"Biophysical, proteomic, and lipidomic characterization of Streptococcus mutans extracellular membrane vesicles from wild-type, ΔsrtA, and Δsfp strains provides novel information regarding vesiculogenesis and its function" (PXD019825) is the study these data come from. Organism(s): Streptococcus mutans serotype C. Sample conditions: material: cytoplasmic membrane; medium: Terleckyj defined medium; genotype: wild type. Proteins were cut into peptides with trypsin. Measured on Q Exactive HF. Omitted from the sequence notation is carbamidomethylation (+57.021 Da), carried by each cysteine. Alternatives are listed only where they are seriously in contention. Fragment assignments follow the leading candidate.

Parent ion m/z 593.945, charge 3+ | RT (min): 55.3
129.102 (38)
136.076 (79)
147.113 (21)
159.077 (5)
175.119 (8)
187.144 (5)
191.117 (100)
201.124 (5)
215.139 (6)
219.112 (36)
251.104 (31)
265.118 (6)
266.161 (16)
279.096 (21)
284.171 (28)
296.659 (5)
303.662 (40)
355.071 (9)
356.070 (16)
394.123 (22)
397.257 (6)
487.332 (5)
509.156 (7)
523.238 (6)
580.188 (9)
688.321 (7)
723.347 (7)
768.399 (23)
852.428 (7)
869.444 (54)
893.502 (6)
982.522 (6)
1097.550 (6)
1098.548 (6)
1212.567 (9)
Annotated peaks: y1 +K (147.113), y2 +H (284.171), y3 +I (397.257), y6 +NEQ (768.399), y7 +T (869.444), y8 +I (982.522), y9 +D (1097.550), y10 +D (1212.567), y11++ +Y (688.321), b2 +AF (219.112), y1-H2O (129.102), y2-H2O (266.161), y7-NH3 (852.428), a2 (191.117), internal-IT-CO (187.144), internal-IT (215.139), internal-DY-CO (251.104), internal-DY (279.096), internal-DYD (394.123), Y immonium (136.076), y9 M+1 (1098.548)
Assignment: AFADYDDITNEQIHK
Estimated probability: 99%
Formula: C78H114N20O28; Calculated monoisotopic mass: 1778.8111 Da; Bond coverage: 10 of 14; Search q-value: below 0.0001; Neutral mass: 1778.813 Da